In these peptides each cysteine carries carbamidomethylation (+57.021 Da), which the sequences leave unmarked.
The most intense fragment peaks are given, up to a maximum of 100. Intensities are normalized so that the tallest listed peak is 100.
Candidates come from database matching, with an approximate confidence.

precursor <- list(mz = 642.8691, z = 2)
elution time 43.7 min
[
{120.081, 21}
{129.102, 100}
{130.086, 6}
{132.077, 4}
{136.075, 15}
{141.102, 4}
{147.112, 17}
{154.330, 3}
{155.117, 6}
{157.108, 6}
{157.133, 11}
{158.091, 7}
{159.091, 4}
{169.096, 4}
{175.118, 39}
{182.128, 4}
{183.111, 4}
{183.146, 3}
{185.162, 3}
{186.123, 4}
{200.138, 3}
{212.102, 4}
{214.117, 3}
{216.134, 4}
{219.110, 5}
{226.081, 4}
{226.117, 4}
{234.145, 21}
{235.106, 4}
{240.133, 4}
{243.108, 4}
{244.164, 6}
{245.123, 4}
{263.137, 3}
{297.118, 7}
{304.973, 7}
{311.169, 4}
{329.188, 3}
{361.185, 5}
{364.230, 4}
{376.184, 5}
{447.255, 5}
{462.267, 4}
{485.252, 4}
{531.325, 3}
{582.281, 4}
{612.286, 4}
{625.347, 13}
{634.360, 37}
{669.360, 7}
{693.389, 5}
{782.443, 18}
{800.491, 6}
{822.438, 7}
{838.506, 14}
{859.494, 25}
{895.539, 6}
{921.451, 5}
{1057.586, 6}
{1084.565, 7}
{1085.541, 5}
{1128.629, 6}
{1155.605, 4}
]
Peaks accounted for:
157.108  y1-H2O
158.091  y1-NH3
175.118  y1
245.123  y2-NH3
485.252  b4
634.360  p-NH3++
669.360  b6
782.443  b7
800.491  y7
895.539  b8
1057.586  y9
1128.629  y10
Ranking: {"RAQELALLQSR": "99%"}
Modifications: none; Molecular formula: C54H97N19O17; Theoretical neutral mass: 1283.7310 Da; Error: -5.7 ppm; Share of listed intensity explained: 25%; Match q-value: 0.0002; Source protein: Pericentrin (Pcnt, P48725)

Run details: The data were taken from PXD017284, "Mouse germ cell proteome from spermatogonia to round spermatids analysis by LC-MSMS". Species sampled: Mus musculus. Conditions of this sample: material: male germ cells; fraction: fraction 4. Digestion was done with trypsin. Measured on Q Exactive HF (HCD).